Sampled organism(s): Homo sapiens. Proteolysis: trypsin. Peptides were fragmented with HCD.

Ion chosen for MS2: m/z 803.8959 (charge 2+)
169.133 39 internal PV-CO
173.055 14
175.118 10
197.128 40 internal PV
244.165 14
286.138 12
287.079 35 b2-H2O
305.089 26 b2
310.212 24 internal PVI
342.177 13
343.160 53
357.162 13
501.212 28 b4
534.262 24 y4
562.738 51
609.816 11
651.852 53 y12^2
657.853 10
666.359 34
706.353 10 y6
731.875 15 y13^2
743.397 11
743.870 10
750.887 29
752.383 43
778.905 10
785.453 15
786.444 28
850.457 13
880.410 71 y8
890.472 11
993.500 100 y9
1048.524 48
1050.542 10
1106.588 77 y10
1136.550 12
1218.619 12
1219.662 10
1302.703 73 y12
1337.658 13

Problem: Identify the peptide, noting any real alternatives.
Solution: (carb)-TC(cam)PVIISSTAHYSK, 99%

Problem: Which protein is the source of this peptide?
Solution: Threonine synthase-like 1 (THNSL1, Q8IYQ7), residues 657 to 670.